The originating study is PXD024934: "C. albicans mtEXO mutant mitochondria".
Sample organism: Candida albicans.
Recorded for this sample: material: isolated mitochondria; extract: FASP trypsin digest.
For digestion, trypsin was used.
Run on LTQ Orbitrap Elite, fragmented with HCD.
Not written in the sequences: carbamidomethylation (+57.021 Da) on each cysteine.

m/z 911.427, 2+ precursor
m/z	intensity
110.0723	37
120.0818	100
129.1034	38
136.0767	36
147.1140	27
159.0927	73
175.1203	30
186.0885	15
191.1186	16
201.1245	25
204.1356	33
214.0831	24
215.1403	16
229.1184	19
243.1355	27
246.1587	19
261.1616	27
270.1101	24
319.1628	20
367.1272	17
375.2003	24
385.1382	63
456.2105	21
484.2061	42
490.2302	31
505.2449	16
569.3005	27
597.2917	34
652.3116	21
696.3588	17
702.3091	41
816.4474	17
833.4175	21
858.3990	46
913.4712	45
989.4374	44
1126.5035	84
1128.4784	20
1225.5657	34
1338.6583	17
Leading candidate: PGDDVLVHMGVPDDEAR
Confidence: high, 99%
Formula: C76H120N22O28S
Theoretical neutral mass: 1820.8363 Da
Matched intensity: 52%
Source protein: Thioredoxin peroxidase (PRX1, Q5A5A0)
Organism: Candida albicans
Measured neutral mass: 1820.839 Da
Peptide ends: one end was not made by the enzyme
Stretches of unproven order: P1-D3, G10-V11, P12-D13
Peaks accounted for: 110.0723 immonium H; 175.1203 y1; 246.1587 y2; 270.1101 b3; 367.1272 b4-H2O; 375.2003 y3; 385.1382 b4; 456.2105 a5; 484.2061 b5; 490.2302 y4; 569.3005 a6; 597.2917 b6; 696.3588 b7; 702.3091 y6; 833.4175 b8; 858.3990 y8; 989.4374 y9; 1126.5035 y10; 1225.5657 y11; 1338.6583 y12